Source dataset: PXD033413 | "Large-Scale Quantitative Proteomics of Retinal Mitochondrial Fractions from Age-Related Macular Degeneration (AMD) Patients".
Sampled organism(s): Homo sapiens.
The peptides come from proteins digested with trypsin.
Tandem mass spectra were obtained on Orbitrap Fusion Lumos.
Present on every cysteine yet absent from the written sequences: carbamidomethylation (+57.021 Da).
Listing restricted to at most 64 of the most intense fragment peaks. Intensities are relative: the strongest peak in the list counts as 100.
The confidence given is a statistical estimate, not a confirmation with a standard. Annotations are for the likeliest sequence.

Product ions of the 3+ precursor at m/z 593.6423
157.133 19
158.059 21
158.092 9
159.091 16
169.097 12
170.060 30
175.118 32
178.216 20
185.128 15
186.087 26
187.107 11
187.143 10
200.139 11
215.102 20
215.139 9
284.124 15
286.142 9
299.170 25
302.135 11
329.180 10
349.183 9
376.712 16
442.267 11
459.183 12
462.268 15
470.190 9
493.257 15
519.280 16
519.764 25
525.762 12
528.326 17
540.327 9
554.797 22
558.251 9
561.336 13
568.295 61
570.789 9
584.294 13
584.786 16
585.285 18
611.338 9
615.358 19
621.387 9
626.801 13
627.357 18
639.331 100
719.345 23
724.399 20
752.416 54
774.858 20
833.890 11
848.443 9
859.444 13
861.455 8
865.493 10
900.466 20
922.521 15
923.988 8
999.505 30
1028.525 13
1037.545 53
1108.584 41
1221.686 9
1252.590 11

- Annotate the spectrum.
  y1 (175.118), y6 (568.295), y7 (639.331), y8 (752.416), y8^2+ (376.712), y9 (865.493), y10 (922.521), y11 (1037.545), y11^2+ (519.280), y12 (1108.584), y12^2+ (554.797), y13^2+ (611.338), b2 (215.102), b3 (302.135), b6 (558.251), y1-17 (158.092), b3-18 (284.124), b5-17 (470.190), a2 (187.107), int AL-28 (157.133), int AL (185.128), int AN (186.087), int N(deam)GL (286.142), int NAL (299.170)

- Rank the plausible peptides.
  VDSANALAN(deam)GLIAGGHAAR (0.99)